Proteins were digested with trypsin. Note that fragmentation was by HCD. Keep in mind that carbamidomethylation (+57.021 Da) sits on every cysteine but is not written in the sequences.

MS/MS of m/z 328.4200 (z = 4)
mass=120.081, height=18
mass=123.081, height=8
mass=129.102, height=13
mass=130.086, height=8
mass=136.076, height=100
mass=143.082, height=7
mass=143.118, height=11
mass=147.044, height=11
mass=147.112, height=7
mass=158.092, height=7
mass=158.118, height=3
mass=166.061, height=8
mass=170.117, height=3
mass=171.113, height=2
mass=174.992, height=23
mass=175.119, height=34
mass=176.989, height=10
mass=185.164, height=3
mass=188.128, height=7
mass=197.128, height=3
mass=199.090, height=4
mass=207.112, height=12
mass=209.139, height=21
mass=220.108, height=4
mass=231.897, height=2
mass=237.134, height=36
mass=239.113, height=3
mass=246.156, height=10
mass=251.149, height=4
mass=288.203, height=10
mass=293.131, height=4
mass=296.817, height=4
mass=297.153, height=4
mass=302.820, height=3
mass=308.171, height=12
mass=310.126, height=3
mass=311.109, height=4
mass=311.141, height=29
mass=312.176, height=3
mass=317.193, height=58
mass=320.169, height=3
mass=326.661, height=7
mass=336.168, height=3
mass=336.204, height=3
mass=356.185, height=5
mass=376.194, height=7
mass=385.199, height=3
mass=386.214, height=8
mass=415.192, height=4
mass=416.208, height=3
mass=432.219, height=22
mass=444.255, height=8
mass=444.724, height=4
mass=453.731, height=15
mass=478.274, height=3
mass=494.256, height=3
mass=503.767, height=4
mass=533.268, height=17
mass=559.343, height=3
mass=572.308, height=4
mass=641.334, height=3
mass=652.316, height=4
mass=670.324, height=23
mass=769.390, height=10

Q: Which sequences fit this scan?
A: YAAVHVHTN[Deamidated]AAR
How sure: 99%

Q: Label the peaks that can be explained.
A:
  175.119 y1
  246.156 y2
  317.193 y3
  432.219 y4
  533.268 y5
  670.324 y6
  769.390 y7
  385.199 y7++
  453.731 y8++
  302.820 y8+++
  641.334 b6
  158.092 y1-NH3
  415.192 y4-NH3
  652.316 y6-H2O
  326.661 y6-H2O++
  376.194 y7-H2O++
  444.724 y8-H2O++
  494.256 y9-H2O++
  207.112 a2
  143.082 internal AA
  143.118 internal AV-CO
  171.113 internal AV
  209.139 internal VH-CO
  237.134 internal VH
  239.113 internal HT
  308.171 internal AVH
  336.204 internal VHV
  136.076 Y immonium

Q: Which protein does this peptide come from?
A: Protein phosphatase 1F (PPM1F, P49593), residues 208 to 219.